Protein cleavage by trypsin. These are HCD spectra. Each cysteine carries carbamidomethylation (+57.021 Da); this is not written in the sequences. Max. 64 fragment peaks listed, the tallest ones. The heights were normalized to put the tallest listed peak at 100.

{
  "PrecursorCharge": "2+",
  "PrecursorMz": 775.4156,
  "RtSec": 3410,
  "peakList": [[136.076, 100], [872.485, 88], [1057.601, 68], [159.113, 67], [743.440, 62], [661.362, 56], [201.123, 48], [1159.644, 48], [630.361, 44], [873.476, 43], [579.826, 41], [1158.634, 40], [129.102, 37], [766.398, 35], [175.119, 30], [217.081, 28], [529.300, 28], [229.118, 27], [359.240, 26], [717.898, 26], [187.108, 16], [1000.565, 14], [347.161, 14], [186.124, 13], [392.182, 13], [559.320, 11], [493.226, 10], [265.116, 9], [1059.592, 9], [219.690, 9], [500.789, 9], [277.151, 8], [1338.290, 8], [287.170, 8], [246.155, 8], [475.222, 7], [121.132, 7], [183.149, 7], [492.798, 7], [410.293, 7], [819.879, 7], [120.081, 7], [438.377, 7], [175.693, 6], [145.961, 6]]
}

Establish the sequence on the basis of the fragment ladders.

The neutral mass calculated from the precursor m/z 775.4156 and charge 2+ is 1548.817 Da.

y ions read from the C-terminal end; the starting point is water plus a proton (19.018):
y1 175.119: +156.101 = R
y2 246.155: +71.036 = A
y3 359.240: +113.085 = L/I
y5 559.320: +200.080 = a gap that could be A + E
y6 630.361: +71.041 = A
y7 743.440: +113.079 = L/I
y8 872.485: +129.045 = E
y9 1000.565: +128.080 = K
y10 1057.601: +57.036 = G
y11 1158.634: +101.033 = T
Whole peptide (MH+) minus the last y ion: 391.19 = an open gap

From the N-terminus, the b series, with one proton (1.007) as its origin:
b2 229.118: +228.111 = a gap that could be D + L/I, or E + V, or M + P
b3 392.182: +163.064 = Y
b4 493.226: +101.044 = T

Together the steps give <228.111>YTGKELA<200.080>LAR, with each open stretch written as its mass. Any L could be I.

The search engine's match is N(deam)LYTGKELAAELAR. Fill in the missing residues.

228.111 Da is N(deam)L, whose residues add up to 228.111.
200.080 Da is AE, whose residues add up to 200.080.
Its calculated mass is 1548.815 Da, and the precursor gives 1548.817.

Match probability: 0.99
Identified fragments: 175.119: y(1); 246.155: y(2); 359.240: y(3); 559.320: y(5); 630.361: y(6); 743.440: y(7); 872.485: y(8); 1000.565: y(9); 500.789: y(9)^2; 1057.601: y(10); 529.300: y(10)^2; 1158.634: y(11); 579.826: y(11)^2; 661.362: y(12)^2; 717.898: y(13)^2; 229.118: b(2); 392.182: b(3); 493.226: b(4); 475.222: b(4)-H2O; 201.123: a(2); 766.398: p-H2O^2; 186.124: int(GK); 265.116: int(YT); 287.170: int(TGK); 136.076: immonium Y; 1159.644: y(11) 13C